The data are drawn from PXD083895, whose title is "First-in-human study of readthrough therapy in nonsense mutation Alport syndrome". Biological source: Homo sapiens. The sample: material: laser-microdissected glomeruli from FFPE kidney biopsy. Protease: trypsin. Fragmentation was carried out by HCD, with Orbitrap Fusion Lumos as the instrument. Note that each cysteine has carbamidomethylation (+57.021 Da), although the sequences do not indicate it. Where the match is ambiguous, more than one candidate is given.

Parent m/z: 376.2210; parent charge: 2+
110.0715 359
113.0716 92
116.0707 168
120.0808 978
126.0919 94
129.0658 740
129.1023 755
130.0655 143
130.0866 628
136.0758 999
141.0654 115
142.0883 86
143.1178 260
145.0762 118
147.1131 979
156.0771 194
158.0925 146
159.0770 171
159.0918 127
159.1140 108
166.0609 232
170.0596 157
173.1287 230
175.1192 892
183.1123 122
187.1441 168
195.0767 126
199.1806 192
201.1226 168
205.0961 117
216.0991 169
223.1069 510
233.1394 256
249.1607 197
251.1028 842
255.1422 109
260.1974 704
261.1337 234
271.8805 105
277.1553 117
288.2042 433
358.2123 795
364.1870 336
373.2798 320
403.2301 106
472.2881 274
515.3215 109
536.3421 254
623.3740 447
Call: GASYILK
Probability correct: 0.98
Next best: none
Mods: none | Chemical formula: C35H58N8O10 | Calculated mass: 750.4276 Da | Explained intensity: 40% | Source protein: Leukocyte elastase inhibitor (SERPINB1, P30740) | Location: 81-87 | Protein's organism: Homo sapiens | Neutral mass: 750.427 Da
Peak identities:
- b2+, 129.0658
- y1-H2O+, 129.1023
- y1-NH3+, 130.0866
- immonium Y, 136.0758
- y1+, 147.1131
- b3+, 216.0991
- y2+, 260.1974
- internal SYI, 364.1870
- y3+, 373.2798
- y4+, 536.3421
- y5+, 623.3740